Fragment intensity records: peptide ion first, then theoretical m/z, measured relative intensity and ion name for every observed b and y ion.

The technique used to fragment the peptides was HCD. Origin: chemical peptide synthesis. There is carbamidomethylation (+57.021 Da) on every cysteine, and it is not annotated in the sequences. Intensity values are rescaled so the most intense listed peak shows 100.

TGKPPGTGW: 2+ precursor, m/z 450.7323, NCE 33
614.293  100 <y6>
205.097  51 <y1>
262.119  45 <y2>
696.367  28 <b8>
799.410  25 <y8>
742.388  19 <y7>
517.241  19 <y5>
639.346  19 <b7>
159.076  13 <b2>
538.298  13 <b6>
384.224  8 <b4>
481.277  7 <b5>
287.171  6 <b3>
363.166  3 <y3>
348.687  1 <b8^2+>
320.177  1 <b7^2+>

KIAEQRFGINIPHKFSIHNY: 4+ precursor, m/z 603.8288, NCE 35
182.081  100 <y1>
296.124  76 <y2>
579.325  68 <b10^2+>
433.183  50 <y3>
724.376  49 <y18^3+>
571.791  40 <y9^2+>
762.071  27 <y19^3+>
242.186  27 <b2>
780.367  25 <y6>
635.867  24 <b11^2+>
1142.603  21 <y19^2+>
752.923  19 <b13^2+>
908.462  17 <y7>
454.735  13 <y7^2+>
633.299  11 <y5>
657.683  10 <y16^3+>
522.303  10 <b9^2+>
544.983  10 <b14^3+>
706.397  9 <b18^3+>
546.267  7 <y4>
1045.521  7 <y8>
313.223  5 <b3>
502.284  5 <b13^3+>
442.266  5 <b4>
744.411  5 <b19^3+>
685.354  5 <y11^2+>
465.761  4 <b8^2+>
684.393  4 <b12^2+>
623.016  4 <b16^3+>
930.516  4 <b8>
363.716  3 <b6^2+>
570.325  3 <b5>
660.711  3 <b17^3+>
1157.643  3 <b10>

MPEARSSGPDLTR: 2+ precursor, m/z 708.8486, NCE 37
389.251  100 <y3>
1028.447  91 <b10>
175.119  88 <y1>
530.281  70 <y10^2+>
832.416  47 <y8>
643.328  16 <y12^2+>
658.352  15 <y6>
745.384  15 <y7>
358.143  13 <b3>
585.281  11 <b5>
276.167  11 <y2>
1242.578  10 <b12>
816.367  9 <b8>
514.727  8 <b10^2+>
672.313  7 <b6>
229.101  7 <b2>
429.180  7 <b4>
601.330  6 <y5>

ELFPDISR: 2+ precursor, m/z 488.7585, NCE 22
587.315  100 <y5>
294.161  64 <y5^2+>
367.695  41 <y6^2+>
243.134  29 <b2>
734.383  29 <y6>
262.151  8 <y2>
390.202  8 <b3>
490.262  6 <y4>
375.235  4 <y3>
715.366  1 <b6>
175.119  1 <y1>
847.467  1 <y7>

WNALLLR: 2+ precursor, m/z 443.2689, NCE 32
699.451  100 <y6>
585.408  84 <y5>
175.119  77 <y1>
401.287  51 <y3>
514.371  37 <y4>
288.203  20 <y2>
301.130  13 <b2>

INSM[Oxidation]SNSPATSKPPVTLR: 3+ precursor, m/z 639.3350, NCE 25
844.935  100 <y16^2+>
727.902  51 <y14^2+>
682.425  43 <y6>
228.134  38 <b2>
801.419  27 <y15^2+>
901.957  27 <y17^2+>
684.386  16 <y13^2+>
341.716  16 <y6^2+>
627.364  14 <y12^2+>
583.848  14 <y11^2+>
315.166  7 <b3>
499.803  4 <y9^2+>
585.372  4 <y5>
175.119  4 <y1>
405.763  3 <y7^2+>
462.202  2 <b4>
810.520  2 <y7>
750.309  2 <b7>
663.277  2 <b6>
1166.689  2 <y11>
449.279  1 <y8^2+>

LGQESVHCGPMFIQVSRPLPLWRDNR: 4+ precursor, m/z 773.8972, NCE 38
289.162  100 <y2>
781.405  46 <y19^3+>
728.062  38 <y18^3+>
175.119  36 <y1>
827.091  25 <y20^3+>
1091.589  24 <y18^2+>
299.171  22 <b3>
709.054  18 <y17^3+>
171.113  17 <b2>
1014.552  13 <y16^2+>
1171.604  12 <y19^2+>
949.031  11 <y15^2+>
428.214  10 <b4>
818.955  9 <y13^2+>
935.476  9 <b24^3+>
404.189  9 <y3>
751.373  8 <b7>
515.246  7 <b5>
875.497  7 <y14^2+>
1063.078  7 <y17^2+>
456.206  6 <b8^2+>
583.825  6 <y9^2+>
661.876  4 <y10^2+>

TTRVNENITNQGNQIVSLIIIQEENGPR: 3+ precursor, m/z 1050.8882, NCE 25
1055.548  100 <y9>
942.464  83 <y8>
1168.632  63 <y10>
785.882  63 <b14^2+>
829.380  57 <y7>
1368.748  51 <y12>
842.424  41 <b15^2+>
701.321  40 <y6>
928.485  35 <b8>
1467.817  34 <y13>
1271.634  22 <b11>
1281.716  20 <y11>
1029.532  20 <b9>
572.279  18 <y5>
572.291  18 <b10^2+>
329.193  17 <y3>
891.958  16 <b16^2+>
935.474  14 <b17^2+>
992.016  14 <b18^2+>
1143.575  13 <b10>
1580.901  13 <y14>
443.236  12 <y4>
175.119  10 <y1>
1048.558  10 <b19^2+>
272.172  8 <y2>
815.401  8 <b7>
721.853  8 <b13^2+>
636.321  7 <b11^2+>
1328.655  7 <b12>
1570.757  6 <b14>
359.204  5 <b3>
1683.841  5 <b15>
1782.909  5 <b16>
1105.100  5 <b20^2+>
664.831  5 <b12^2+>
1161.642  4 <b21^2+>

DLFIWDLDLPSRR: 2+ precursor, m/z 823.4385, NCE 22
628.389  100 <y5>
765.925  56 <y12^2+>
1018.488  31 <b8>
856.500  27 <y7>
790.377  20 <b6>
428.754  18 <y7^2+>
489.271  15 <b4>
376.187  7 <b3>
175.119  6 <y1>
515.305  5 <y4>
675.350  5 <b5>
903.461  5 <b7>
709.383  4 <y11^2+>